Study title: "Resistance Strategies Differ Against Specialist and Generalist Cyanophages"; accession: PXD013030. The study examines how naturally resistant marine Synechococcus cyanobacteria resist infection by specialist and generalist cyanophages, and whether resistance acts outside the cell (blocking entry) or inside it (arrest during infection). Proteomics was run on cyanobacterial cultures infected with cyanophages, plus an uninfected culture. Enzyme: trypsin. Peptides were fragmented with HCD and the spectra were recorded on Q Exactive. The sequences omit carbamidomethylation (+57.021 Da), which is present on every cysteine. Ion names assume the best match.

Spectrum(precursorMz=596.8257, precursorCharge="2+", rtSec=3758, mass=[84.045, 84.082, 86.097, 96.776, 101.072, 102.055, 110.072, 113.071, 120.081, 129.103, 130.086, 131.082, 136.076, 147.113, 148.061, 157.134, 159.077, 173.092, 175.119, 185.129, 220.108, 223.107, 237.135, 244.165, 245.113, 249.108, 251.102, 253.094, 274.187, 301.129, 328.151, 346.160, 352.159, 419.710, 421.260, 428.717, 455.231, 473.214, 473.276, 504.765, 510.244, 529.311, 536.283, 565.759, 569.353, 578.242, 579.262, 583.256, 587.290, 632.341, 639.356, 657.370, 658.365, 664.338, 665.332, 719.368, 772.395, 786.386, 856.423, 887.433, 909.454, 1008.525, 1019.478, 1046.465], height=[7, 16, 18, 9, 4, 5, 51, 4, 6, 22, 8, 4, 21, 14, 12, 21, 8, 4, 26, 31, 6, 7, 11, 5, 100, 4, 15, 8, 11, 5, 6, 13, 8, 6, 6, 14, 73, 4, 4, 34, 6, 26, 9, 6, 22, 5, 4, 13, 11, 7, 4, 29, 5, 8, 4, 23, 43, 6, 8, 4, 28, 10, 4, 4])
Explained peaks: 84.045 = imm(Q-NH3) | 86.097 = imm(L/I) | 101.072 = imm(Q) | 110.072 = imm(H) | 157.134 = a2 | 175.119 = y1 | 185.129 = b2 | 237.135 = int(VH) | 253.094 = int(HD) | 421.260 = b4 | 455.231 = y8++ | 504.765 = y9++ | 529.311 = y5 | 536.283 = b5 | 639.356 = y6-H2O | 657.370 = y6 | 664.338 = b6 | 772.395 = y7 | 909.454 = y8 | 1008.525 = y9
Suggested sequence: AIVHDQPGVTR (99%)
Molecular formula: C51H85N17O16; Calculated mass: 1191.6360 Da; Mass error: +0.7 ppm; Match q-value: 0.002; Observed mass: 1191.637 Da; Specificity: one end was not made by the enzyme